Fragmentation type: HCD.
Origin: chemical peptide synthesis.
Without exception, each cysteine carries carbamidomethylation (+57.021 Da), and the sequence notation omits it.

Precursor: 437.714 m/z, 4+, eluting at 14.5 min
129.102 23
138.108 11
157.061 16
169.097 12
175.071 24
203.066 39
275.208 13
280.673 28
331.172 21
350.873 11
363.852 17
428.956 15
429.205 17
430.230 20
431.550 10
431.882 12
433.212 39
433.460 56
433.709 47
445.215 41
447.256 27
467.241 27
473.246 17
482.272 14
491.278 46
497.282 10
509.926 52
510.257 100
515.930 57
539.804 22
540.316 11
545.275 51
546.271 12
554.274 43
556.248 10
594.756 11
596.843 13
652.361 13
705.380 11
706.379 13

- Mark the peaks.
  y_1-H2O = 129.102; y_2++ = 138.108; a_2 = 175.071; b_2 = 203.066; y_2 = 275.208; y_5++ = 280.673; y_10+++ = 363.852; y_12+++ = 430.230; p-H2O++++ = 433.212; p-NH3++++ = 433.460; p-NH3++++ 13C = 433.709; y_4 = 447.256; y_13+++ = 473.246; y_14+++ = 515.930; y_10++ = 545.275; y_15+++ = 554.274; b_11++ = 594.756

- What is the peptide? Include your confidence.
  SDQEAKPSTEDLGDKK
Confidence: very high

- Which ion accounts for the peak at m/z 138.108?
  The peak at m/z 138.108 is assigned to y_2++, which represents the last 2 residues (KK), charge 2+.

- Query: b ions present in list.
  b2 and b11.

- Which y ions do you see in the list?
  y2, y4, y5, y10, y12, y13, y14 and y15.